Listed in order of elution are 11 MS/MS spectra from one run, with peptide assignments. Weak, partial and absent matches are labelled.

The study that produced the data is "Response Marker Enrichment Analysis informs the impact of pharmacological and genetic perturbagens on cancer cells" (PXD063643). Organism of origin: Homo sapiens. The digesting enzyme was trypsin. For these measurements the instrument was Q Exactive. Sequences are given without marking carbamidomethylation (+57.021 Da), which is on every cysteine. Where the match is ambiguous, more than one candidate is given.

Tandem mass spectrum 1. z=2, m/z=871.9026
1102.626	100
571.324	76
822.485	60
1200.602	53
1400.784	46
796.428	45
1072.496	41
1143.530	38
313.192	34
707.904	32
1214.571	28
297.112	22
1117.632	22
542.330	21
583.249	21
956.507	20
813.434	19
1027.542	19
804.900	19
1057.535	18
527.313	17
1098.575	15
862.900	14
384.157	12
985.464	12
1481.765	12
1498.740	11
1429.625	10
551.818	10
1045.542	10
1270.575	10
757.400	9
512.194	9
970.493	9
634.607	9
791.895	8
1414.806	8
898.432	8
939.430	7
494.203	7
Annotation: 898.432 is y8, 985.464 is y9, 1072.496 is y10, 1143.530 is y11, 1214.571 is y12, 384.157 is b4-NH3, 583.249 is b6-NH3, 862.900 is p-H2O^2+
Top hit: QGQSQAASSSSVTS(+79.97)PIK
Confidence: more likely than not, 75%
Other possibilities: QGQSQAASSSSVT(+79.97)SPIK - less likely, 10%; another sequence or form - less likely, 15%

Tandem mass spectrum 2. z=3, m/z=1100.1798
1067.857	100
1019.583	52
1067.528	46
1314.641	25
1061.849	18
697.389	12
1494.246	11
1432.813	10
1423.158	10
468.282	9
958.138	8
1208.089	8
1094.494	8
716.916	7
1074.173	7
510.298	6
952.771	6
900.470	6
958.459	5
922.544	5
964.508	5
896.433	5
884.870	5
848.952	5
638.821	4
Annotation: 697.389 is y6, 922.544 is y8, 1019.583 is y9, 510.298 is y9^2+, 1432.813 is y13, 716.916 is y13^2+, 468.282 is y4-NH3, 1314.641 is y23-H3PO4^2+, 884.870 is b15-H3PO4^2+, 1067.528 is p-H3PO4^3+, 1094.494 is p-NH3^3+, 1067.857 is p-H3PO4^3+ 13C
Top hit: SLENETLNKEEDCHS(+79.97)PTSKPPKPDQPLK
Confidence: about even, 45%
Other possibilities: SLENET(+79.97)LNKEEDCHSPTSKPPKPDQPLK - less likely, 5%; another sequence or form - about even, 50%

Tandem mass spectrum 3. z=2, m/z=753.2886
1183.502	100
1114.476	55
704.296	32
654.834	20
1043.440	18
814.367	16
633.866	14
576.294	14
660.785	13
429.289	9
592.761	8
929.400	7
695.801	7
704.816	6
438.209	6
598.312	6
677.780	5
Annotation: 814.367 is y6, 929.400 is y7, 1043.440 is y8, 1114.476 is y9, 1183.502 is y10-H3PO4, 660.785 is y11-H3PO4^2+, 704.296 is p-H3PO4^2+
Top hit: SHS(+79.97)ANDSEEFFR
Confidence: highly likely, 90%
Other possibilities: S(+79.97)HSANDSEEFFR - less likely, 10%

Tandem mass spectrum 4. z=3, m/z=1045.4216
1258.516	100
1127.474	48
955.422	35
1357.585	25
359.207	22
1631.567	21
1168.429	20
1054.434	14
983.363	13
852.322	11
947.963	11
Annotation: 359.207 is y3, 955.422 is y9, 1127.474 is y11, 1258.516 is y12, 1357.585 is y13, 852.322 is b8, 983.363 is b9, 1168.429 is b11
Top hit: RTS(+79.97)PSDGAMANYESTEVMGDGESAHDSPR
Confidence: more likely than not, 65%
Other possibilities: RTSPS(+79.97)DGAMANYESTEVMGDGESAHDSPR - less likely, 15%; RT(+79.97)SPSDGAMANYESTEVMGDGESAHDSPR - less likely, 10%

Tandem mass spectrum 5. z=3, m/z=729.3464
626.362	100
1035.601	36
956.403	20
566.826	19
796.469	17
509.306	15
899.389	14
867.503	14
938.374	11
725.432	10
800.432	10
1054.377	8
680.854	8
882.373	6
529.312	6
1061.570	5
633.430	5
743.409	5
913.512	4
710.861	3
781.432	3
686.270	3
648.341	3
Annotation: 529.312 is y5, 626.362 is y6, 725.432 is y7, 796.469 is y8, 867.503 is y9, 1035.601 is y11, 566.826 is y12^2+, 1054.377 is b12, 686.270 is b9-H3PO4, 899.389 is b11-H3PO4, 956.403 is b12-H3PO4
Top hit: AASGGS(+79.97)GSENVGPPAAAVPGPLSR
Confidence: less likely, 30%
Other possibilities: AAS(+79.97)GGSGSENVGPPAAAVPGPLSR - less likely, 30%; AASGGSGS(+79.97)ENVGPPAAAVPGPLSR - less likely, 25%

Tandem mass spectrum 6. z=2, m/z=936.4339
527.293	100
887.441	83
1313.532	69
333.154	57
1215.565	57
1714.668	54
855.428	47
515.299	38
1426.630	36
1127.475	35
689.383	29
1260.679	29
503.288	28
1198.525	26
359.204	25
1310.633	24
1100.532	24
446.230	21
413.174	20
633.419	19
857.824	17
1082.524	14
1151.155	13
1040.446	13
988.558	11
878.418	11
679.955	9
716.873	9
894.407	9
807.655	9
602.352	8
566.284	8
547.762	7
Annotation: 503.288 is y5, 602.352 is y6, 689.383 is y7, 988.558 is y10, 1260.679 is y13, 1426.630 is b14, 887.441 is p-H3PO4^2+
Top hit: S(+79.97)VSEESANSLVSVGVEAK
Confidence: more likely than not, 70%
Other possibilities: SVS(+79.97)EESANSLVSVGVEAK - less likely, 20%; another sequence or form - less likely, 10%

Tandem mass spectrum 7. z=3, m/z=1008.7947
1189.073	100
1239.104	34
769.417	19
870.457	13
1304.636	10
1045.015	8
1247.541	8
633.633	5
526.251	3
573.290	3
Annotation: 573.290 is y5, 769.417 is y7, 870.457 is y8, 1247.541 is b11, 1189.073 is y21-H3PO4^2+, 526.251 is int. PVEEA
Top hit: ATFMVGS(+79.97)YGPRPEEYEFLTPVEEAPK
Confidence: about even, 55%
Other possibilities: another sequence or form - about even, 45%

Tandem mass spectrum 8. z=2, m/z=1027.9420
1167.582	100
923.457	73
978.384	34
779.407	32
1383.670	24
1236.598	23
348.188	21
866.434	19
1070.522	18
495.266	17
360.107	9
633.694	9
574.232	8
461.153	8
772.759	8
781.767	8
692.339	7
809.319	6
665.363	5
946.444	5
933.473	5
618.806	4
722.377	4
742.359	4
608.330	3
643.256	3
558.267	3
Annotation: 348.188 is y4, 495.266 is y5, 608.330 is y6, 665.363 is y7, 722.377 is y8, 779.407 is y9, 866.434 is y10, 923.457 is y11, 1070.522 is y12, 1167.582 is y13, 574.232 is b5, 1236.598 is y14-H3PO4, 618.806 is y14-H3PO4^2+, 1383.670 is y15-H3PO4, 692.339 is y15-H3PO4^2+, 461.153 is int. TDED
Top hit: LTDEDFS(+79.97)PFGSGGGLFSGGK
Confidence: almost certain, 99%

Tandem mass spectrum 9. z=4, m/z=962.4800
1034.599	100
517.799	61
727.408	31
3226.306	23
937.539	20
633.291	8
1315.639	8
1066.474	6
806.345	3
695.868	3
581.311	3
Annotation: 727.408 is y8, 937.539 is y10, 1034.599 is y11, 517.799 is y11^2+
Top hit: FTSSQTQS(+79.97)PTPPKPPSPSFELGLSSFPPLPGAAGNLK
Confidence: less likely, 15%
Other possibilities: FTSSQTQSPTPPKPPS(+79.97)PSFELGLSSFPPLPGAAGNLK - less likely, 15%; FTSSQTQSPT(+79.97)PPKPPSPSFELGLSSFPPLPGAAGNLK - less likely, 10%; FTSSQTQSPTPPKPPSPSFELGLS(+79.97)SFPPLPGAAGNLK - less likely, 5%; another sequence or form - about even, 55%

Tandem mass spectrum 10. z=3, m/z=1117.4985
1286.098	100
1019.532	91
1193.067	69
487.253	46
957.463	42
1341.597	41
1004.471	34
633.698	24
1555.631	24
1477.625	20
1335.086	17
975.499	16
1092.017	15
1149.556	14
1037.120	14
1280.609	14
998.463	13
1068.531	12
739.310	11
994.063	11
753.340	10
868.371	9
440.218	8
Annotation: 753.340 is y6, 868.371 is y7, 1477.625 is y12, 739.310 is y12^2+, 957.463 is y16^2+, 1335.086 is y23^2+, 1149.556 is y20-H3PO4^2+, 1286.098 is y23-H3PO4^2+, 440.218 is int. PDVQ
Top hit: ELPDVQGESDSIS(+79.97)PLLLHLEDDDFSENEK
Confidence: about even, 60%
Other possibilities: ELPDVQGESDS(+79.97)ISPLLLHLEDDDFSENEK - less likely, 25%; another sequence or form - less likely, 15%

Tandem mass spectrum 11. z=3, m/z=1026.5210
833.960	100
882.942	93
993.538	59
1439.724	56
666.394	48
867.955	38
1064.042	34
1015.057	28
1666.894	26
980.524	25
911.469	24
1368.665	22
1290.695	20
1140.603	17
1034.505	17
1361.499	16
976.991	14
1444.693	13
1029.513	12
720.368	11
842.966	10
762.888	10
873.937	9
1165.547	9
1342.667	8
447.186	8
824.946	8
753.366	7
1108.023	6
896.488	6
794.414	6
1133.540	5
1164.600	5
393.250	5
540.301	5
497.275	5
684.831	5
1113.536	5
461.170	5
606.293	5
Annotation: 1290.695 is y11, 882.942 is y15^2+, 540.301 is b5, 1666.894 is y15-H3PO4, 833.960 is y15-H3PO4^2+, 873.937 is y15-H2O^2+, 1064.042 is y19-H3PO4^2+
Top hit: ELSPLISLPS(+79.97)PVPPLS(+79.97)PIHSNQQTLPR
Confidence: about even, 55%
Other possibilities: another sequence or form - about even, 45%